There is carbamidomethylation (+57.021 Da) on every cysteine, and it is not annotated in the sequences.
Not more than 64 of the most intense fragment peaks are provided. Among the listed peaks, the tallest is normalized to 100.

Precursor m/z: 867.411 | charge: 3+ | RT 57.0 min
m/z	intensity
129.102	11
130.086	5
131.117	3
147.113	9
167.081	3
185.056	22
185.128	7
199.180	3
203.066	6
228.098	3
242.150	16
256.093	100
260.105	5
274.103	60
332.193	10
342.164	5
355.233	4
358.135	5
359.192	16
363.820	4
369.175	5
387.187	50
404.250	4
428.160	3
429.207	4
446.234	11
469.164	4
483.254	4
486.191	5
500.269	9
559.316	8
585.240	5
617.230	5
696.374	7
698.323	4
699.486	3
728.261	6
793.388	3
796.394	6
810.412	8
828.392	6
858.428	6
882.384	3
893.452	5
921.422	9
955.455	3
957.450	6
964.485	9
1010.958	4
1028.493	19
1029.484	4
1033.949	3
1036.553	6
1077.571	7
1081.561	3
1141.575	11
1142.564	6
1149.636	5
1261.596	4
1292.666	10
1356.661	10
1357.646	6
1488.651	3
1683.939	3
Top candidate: DSALIQMADGNQSQLAM[Oxidation]NHLNGQK 0.99
Mods: oxidation on M17
Theoretical neutral mass: 2599.2119 Da
Intensity explained: 78%
Protein's organism: Homo sapiens
Neutral mass: 2599.211 Da
Order not shown by the fragments: D1-S2, Q6-M7, A8-D9, G10-Q12, S13-Q14, G22-Q23
Fragment annotation: 129.102 = y1-H2O, 130.086 = y1-NH3, 147.113 = y1, 185.056 = b2-H2O, 185.128 = int. AL, 203.066 = b2, 242.150 = int. IQ, 256.093 = b3-H2O, 260.105 = int. QM, 274.103 = b3, 332.193 = y3, 355.233 = int. LIQ, 358.135 = int. ADGN, 359.192 = a4, 369.175 = b4-H2O, 387.187 = b4, 429.207 = y4-NH3, 446.234 = y4, 500.269 = b5, 559.316 = y5, 696.374 = y6, 793.388 = y7-NH3, 796.394 = y15-CH4SO(2+), 810.412 = y7, 828.392 = y15(2+), 893.452 = y8-CH4SO, 921.422 = y17(2+), 957.450 = y8, 1028.493 = y9, 1077.571 = y10-CH4SO, 1141.575 = y10, 1292.666 = y12-CH4SO, 1356.661 = y12

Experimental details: The biological material was derived from Homo sapiens. Recorded for this sample: clinical group: histologically normal; time: adult; material: testis; extract: basic reversed-phase peptide fractionation; method: basic reversed-phase fractionation, LTQ Orbitrap Elite; fraction: 13. Proteolytic enzyme: trypsin. Fragmented by HCD.